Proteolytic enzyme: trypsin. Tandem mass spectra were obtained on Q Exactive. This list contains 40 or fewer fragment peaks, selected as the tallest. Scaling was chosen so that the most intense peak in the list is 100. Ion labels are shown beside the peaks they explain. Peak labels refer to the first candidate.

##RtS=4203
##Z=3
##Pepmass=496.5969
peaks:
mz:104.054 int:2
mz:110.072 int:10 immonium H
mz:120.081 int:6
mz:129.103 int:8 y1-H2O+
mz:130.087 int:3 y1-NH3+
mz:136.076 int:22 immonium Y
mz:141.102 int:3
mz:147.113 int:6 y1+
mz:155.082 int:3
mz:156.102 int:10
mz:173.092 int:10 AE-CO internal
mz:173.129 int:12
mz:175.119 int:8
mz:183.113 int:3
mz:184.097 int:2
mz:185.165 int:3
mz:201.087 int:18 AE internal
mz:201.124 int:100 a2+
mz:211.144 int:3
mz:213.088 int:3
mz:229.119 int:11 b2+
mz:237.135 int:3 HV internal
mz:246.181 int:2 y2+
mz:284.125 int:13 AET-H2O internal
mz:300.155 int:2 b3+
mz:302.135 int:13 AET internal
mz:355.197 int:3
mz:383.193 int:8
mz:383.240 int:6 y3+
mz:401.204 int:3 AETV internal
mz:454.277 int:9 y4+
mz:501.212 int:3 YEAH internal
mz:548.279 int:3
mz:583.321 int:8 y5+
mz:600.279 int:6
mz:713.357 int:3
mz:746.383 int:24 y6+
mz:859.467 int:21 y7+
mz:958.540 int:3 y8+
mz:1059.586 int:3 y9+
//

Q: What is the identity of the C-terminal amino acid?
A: Lysine [K].

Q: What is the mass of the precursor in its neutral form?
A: Take the m/z, subtract 1.00728, multiply what remains by 3, and you get 1486.769 Da.

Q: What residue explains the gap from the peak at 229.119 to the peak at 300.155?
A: A difference of 71.036 is observed; it matches alanine (A), residue mass 71.037.

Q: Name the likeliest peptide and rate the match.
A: DIAETVIYEAHVK
Chance of being right: 99%
Competing matches: n/a

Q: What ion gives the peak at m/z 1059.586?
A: The identity of the m/z 1059.586 peak is y9+: the last 9 residues (TVIYEAHVK), charge 1+.

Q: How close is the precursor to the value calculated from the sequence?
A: Calculation gives m/z 496.5962, hence an error of +1.4 ppm.